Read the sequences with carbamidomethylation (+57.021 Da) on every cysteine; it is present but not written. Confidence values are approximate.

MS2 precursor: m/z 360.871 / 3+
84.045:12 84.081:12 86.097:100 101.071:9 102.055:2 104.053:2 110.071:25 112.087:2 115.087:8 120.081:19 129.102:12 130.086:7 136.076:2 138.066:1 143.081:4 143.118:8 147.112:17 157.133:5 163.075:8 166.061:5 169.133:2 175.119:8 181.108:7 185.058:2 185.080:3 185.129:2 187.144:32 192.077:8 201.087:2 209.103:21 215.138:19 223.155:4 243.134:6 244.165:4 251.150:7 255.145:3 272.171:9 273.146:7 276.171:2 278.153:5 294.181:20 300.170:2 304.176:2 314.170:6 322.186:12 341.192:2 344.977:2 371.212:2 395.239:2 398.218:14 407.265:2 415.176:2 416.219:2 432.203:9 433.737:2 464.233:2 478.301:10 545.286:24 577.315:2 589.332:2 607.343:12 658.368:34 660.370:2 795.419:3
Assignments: 86.097 (imm L/I), 110.071 (imm H), 112.087 (imm R-17), 157.133 (int LA-28), 175.119 (y1), 181.108 (int AH-28), 185.129 (int LA), 187.144 (a2), 209.103 (int AH), 215.138 (b2), 223.155 (int HL-28), 251.150 (int HL), 255.145 (y2-17), 272.171 (y2), 273.146 (y4(2+)), 322.186 (int LAH), 398.218 (y6(2+)), 415.176 (y3-17), 432.203 (y3), 433.737 (y7(2+)), 545.286 (y4), 658.368 (y5), 795.419 (y6)
Interpretation: TLAHLLCPR
Estimated confidence: 0.99
Could also be: none in contention
Mods: only the fixed ones | Chemical formula: C47H81N15O12S | Share of listed intensity explained: 60% | Bonds covered: 7 of 8 | Source protein: Sepiapterin reductase (spr, B0BML7) | Residues: 24-32 | Precursor neutral mass: 1079.591 Da

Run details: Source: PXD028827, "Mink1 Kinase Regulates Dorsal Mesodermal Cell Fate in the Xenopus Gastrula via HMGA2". The biological material was derived from Xenopus tropicalis. The mass spectrometer used for acquisition was LTQ Orbitrap Elite.